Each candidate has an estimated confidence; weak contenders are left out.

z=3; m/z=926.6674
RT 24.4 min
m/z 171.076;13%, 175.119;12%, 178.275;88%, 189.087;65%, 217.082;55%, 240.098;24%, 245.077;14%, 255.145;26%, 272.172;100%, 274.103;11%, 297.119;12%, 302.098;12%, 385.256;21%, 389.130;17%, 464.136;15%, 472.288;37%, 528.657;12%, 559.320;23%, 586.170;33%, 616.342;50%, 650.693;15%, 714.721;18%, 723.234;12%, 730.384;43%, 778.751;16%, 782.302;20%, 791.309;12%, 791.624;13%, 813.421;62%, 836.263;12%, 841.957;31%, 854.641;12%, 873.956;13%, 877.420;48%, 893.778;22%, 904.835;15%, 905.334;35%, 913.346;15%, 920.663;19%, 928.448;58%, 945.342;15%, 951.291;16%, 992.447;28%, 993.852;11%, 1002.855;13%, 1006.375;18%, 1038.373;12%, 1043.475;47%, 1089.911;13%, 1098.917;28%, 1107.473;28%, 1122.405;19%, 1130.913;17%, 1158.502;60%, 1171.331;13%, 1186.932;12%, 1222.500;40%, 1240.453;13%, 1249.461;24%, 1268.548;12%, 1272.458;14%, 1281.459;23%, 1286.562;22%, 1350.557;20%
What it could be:
* SEGDEGQADEDEQQDDDM(ox)NGSSLPR and a calcium ion in place of two protons (+37.947 Da), position not fixed by the fragments [highly likely, 90%]
Source protein: DNA replication licensing factor MCM6 (MCM6, P53091) | Species: Saccharomyces cerevisiae | Precursor neutral mass: 2776.980 Da
Ions assigned: y2 (272.17); a2 (189.09); y8-CH4SO (813.42); y11-CH4SO (1158.50); y9-CH4SO (928.45); b2 (217.08); y6 (616.34); y8 (877.42); y10-CH4SO (1043.48); y7 (730.38); y11 (1222.50); y4 (472.29); prec-CH4SO+++ (905.33); y9 (992.45); y10 (1107.47); y20-CH4SO++ (1098.92); y2-NH3 (255.15); y23-CH4SO++ (1249.46); y5 (559.32); y23++ (1281.46); y12-CH4SO (1286.56); y3 (385.26); y12 (1350.56); prec-H2O+++ (920.66); y20-NH3++ (1122.41); y18-CH4SO++ (1006.38); b4 (389.13); y20++ (1130.91); y16++ (945.34); y16-CH4SO++ (913.35); int(DE) (245.08); y23-H2O++ (1272.46); y17++ (1002.86); b11 (1171.33); y18++ (1038.37); y1 (175.12); y21-NH3++ (1186.93); y23+++ (854.64); int(EGD) (302.10); b3 (274.10); y17-H2O++ (993.85)

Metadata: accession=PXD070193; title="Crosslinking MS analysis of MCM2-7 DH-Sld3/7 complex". In terms of species, the sample is from Saccharomyces cerevisiae. The sample: run type: fraction series; material: purified MCM2-7 double hexamer-Sld3/Sld7 protein complex; treatment: BS3 crosslinking; dose: 5 mM BS3; extract: tryptic peptides, size exclusion enriched crosslinked peptides; fraction: SEC fraction 9. Proteins were digested with trypsin. Instrument of acquisition: Orbitrap Fusion Lumos.